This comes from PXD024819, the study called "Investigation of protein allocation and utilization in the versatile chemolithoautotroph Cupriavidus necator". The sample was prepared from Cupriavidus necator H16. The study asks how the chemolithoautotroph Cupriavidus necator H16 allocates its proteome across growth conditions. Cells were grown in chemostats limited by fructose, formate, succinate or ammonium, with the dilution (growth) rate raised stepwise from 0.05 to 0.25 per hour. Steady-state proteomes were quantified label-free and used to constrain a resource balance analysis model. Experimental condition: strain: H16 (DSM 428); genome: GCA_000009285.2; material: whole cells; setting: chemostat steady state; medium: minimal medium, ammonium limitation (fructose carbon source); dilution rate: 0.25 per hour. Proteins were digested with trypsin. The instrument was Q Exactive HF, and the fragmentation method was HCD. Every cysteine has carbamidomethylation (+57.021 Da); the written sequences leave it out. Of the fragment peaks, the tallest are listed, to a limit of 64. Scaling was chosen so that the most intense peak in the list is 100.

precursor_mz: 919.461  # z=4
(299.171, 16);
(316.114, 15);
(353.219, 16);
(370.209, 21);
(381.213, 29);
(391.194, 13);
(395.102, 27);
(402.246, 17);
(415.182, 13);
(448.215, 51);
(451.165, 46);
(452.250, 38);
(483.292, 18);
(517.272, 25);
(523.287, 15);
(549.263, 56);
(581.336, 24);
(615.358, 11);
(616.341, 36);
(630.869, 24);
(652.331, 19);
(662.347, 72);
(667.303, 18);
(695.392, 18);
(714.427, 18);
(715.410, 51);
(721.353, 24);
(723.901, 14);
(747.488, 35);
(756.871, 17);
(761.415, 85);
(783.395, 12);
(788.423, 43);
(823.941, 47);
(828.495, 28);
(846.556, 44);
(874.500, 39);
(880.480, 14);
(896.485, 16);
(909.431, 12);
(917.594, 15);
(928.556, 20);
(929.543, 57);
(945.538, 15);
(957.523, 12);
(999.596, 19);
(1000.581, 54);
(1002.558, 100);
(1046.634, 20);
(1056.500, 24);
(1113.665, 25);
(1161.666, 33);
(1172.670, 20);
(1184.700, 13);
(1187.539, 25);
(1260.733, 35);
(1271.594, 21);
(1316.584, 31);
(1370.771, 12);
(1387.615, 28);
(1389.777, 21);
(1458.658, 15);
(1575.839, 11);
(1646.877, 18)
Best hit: ALNALNDALMDELGAALTAFDQDEGIGAIVITGSER
Est. probability: 90%
Modifications: none
Chemical formula: C157H256N42O57S
Theoretical neutral mass: 3673.8145 Da
Explained intensity: 33%
Bond coverage: 15 of 35
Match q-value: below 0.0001
Source protein: enoyl-CoA hydratase (H16_A3307, Q0K6J5)
Taxon: Cupriavidus necator
Neutral mass: 3673.815 Da
Stretches of unproven order: A1-N3, N6-A8, M10-E12, L13-E24, G25-I26, S34-R36
Peak identities: 391.194 y3 +SER; 448.215 y4 +G; 549.263 y5 +T; 662.347 y6 +I; 761.415 y7 +V; 381.213 y7++; 874.500 y8 +I; 945.538 y9 +A; 1002.558 y10 +G; 1172.670 y12 +GI; 299.171 b3 +ALN; 370.209 b4 +A; 483.292 b5 +L; 783.395 b8 +NDA; 896.485 b9 +L; 1271.594 b12 +MDE; 415.182 int. DELG